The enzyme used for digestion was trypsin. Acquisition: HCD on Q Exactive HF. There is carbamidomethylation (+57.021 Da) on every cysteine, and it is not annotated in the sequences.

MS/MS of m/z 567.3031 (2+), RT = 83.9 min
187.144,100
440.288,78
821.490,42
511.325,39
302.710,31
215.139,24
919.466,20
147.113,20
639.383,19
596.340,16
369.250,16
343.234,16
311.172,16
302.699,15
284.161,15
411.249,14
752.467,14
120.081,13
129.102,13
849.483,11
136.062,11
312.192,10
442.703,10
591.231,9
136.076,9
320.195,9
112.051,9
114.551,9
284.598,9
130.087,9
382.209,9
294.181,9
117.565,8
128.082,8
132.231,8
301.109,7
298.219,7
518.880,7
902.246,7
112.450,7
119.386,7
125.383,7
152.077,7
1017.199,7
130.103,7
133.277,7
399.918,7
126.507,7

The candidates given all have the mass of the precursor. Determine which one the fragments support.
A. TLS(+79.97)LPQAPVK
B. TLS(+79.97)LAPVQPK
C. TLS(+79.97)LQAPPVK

Candidate C, TLS(+79.97)LQAPPVK. Compare the matched b and y ions: 7 for A, 6 for B and 9 for C.

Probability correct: 99%
Assigned peaks: [(187.14, "a2"), (440.29, "y4"), (821.49, "y8-H3PO4"), (511.33, "y5"), (215.14, "b2"), (919.47, "y8"), (147.11, "y1"), (639.38, "y6"), (596.34, "b6-H3PO4"), (343.23, "y3"), (284.16, "b3-H3PO4"), (411.25, "y8-H3PO4 2+"), (752.47, "y7"), (129.10, "y1-H2O"), (320.20, "y6 2+"), (130.09, "y1-NH3"), (294.18, "int(PPV)")]